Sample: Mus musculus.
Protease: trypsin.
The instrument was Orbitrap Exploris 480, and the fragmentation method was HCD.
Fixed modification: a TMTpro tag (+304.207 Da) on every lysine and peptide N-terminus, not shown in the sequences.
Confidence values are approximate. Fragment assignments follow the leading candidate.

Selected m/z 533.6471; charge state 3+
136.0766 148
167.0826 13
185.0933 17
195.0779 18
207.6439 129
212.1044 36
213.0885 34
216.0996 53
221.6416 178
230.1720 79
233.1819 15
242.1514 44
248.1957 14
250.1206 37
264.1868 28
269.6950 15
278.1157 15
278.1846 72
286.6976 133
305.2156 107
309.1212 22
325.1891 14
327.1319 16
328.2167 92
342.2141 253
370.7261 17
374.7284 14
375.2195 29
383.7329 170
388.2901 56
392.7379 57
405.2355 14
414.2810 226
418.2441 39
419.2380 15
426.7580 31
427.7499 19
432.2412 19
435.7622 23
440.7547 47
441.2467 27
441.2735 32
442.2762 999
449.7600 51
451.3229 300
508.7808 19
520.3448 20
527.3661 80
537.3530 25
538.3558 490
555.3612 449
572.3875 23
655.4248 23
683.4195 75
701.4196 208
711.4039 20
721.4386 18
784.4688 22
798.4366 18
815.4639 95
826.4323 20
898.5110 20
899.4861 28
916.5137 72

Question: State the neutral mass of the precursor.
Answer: Multiplying (m/z − 1.00728) by 3 gives a neutral mass of 1597.919 Da.

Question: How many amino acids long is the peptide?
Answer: It has 8 residues.

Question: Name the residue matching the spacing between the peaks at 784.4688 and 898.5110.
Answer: With a residue mass of 114.0429, asparagine (N) matches the gap of 114.0422.

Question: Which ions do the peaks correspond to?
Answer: 451.3229 y1 +K | 538.3558 y2 +S | 701.4196 y3 +Y | 815.4639 y4 +N | 916.5137 y5 +T | 442.2762 b1 +H | 221.6416 b1++ | 555.3612 b2 +L | 278.1846 b2++ | 683.4195 b3 +Q | 342.2141 b3++ | 784.4688 b4 +T | 392.7379 b4++ | 898.5110 b5 +N | 449.7600 b5++ | 520.3448 y2-H2O | 798.4366 y4-NH3 | 899.4861 y5-NH3 | 537.3530 b2-H2O | 383.7329 b4-H2O++ | 440.7547 b5-H2O++ | 441.2467 b5-NH3++ | 414.2810 a1 | 527.3661 a2 | 655.4248 a3 | 216.0996 int(TN) | 242.1514 int(LQ) | 250.1206 int(NY-CO) | 278.1157 int(NY) | 136.0766 imm. Y | 305.2156 tag ion

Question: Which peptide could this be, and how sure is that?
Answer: HLQTNYSK
How sure: 0.99

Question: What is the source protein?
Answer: N-terminal EF-hand calcium-binding protein 1 (Necab1, Q8BG18), residues 314 to 321.

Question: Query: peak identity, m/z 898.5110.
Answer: The ion b5 accounts for m/z 898.5110: the first 5 residues (HLQTN), charge 1+.

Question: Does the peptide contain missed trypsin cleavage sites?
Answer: Zero.